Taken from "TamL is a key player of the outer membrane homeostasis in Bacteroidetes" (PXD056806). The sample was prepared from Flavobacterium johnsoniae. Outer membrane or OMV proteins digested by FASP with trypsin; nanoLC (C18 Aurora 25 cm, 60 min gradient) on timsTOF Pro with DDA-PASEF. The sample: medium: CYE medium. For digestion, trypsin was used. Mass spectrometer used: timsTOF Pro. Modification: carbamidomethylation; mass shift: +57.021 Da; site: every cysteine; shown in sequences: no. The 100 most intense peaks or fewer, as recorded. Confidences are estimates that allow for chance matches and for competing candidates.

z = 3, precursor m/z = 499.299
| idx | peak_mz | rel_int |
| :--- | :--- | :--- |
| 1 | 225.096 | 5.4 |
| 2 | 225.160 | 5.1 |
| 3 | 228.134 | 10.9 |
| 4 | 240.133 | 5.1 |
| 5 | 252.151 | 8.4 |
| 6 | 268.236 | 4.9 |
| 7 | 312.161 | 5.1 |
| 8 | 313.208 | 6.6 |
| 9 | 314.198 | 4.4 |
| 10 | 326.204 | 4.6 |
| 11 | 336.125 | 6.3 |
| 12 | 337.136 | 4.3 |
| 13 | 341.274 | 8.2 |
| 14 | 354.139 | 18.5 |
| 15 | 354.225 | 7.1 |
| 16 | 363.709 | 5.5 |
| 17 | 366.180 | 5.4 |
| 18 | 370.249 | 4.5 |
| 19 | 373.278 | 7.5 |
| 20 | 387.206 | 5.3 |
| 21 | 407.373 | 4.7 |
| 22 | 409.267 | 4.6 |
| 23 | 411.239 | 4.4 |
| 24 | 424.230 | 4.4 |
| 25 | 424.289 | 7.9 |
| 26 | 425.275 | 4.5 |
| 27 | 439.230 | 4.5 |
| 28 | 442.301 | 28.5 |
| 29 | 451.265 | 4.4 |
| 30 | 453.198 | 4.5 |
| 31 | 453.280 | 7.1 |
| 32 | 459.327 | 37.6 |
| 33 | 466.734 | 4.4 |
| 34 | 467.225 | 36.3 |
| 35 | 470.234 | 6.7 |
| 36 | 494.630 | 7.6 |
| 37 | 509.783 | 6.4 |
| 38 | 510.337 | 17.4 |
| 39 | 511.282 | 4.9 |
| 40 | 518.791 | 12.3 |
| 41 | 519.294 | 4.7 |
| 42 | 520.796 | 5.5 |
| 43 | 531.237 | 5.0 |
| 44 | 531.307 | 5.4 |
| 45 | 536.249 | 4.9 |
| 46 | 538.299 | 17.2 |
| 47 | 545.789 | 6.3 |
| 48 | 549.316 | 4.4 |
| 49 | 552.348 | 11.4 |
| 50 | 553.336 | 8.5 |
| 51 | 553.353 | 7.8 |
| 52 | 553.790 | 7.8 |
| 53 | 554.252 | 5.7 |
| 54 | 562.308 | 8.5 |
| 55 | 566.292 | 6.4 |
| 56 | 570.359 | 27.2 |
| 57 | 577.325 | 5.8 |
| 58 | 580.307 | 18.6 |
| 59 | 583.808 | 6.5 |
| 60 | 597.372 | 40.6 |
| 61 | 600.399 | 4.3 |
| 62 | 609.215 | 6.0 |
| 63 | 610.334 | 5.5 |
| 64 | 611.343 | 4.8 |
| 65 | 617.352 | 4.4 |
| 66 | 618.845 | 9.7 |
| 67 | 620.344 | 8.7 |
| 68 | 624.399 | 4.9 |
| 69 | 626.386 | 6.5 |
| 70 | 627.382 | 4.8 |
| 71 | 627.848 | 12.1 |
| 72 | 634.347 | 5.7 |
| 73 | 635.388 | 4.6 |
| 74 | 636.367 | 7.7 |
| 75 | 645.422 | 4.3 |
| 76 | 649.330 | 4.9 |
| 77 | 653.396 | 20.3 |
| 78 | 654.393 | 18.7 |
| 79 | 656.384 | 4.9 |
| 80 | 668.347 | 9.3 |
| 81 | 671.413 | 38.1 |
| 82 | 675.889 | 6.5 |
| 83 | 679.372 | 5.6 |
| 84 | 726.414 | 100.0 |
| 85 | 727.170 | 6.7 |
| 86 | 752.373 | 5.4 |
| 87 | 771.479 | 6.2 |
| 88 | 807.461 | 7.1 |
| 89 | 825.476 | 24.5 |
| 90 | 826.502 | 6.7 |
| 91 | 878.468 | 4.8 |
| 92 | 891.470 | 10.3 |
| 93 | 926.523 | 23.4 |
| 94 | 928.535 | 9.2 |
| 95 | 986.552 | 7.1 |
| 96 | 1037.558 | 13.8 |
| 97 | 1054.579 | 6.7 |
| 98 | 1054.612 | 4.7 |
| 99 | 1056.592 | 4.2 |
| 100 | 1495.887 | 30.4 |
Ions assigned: 225.096 internal SH, 225.160 b_2-NH3, 228.134 internal VQ, 326.204 b_3-NH3, 354.139 internal ESH, 363.709 y_6^2, 373.278 y_3, 424.289 b_4-H2O, 425.275 b_4-NH3, 442.301 b_4, 451.265 internal SHLI, 467.225 internal ESHL, 510.337 y_4, 518.791 y_9-H2O^2, 519.294 y_9-H2O^2 M+1, 552.348 b_5-H2O, 553.336 b_5-NH3, 553.353 b_5-H2O M+1, 553.790 b_10-NH3^2, 562.308 b_10^2, 570.359 b_5, 577.325 y_10^2, 597.372 y_5, 610.334 b_11-NH3^2, 618.845 b_11^2, 627.848 y_11^2, 653.396 b_6-H2O, 671.413 b_6, 675.889 y_12-NH3^2, 726.414 y_6, 807.461 y_7-H2O, 825.476 y_7, 926.523 y_8, 986.552 b_9, 1037.558 y_9-NH3, 1054.579 y_9
Candidate: KLTVQTVESHLIK (confident, 99%)
Modified residues: none
Chemical formula: C67H118N18O20
Monoisotopic mass: 1494.8770 Da
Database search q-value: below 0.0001
Protein: Helix-turn-helix domain-containing protein (SAMN05444388_108178, A0A1M5RKF6)
Protein positions: 690-702
Precursor neutral mass: 1494.875 Da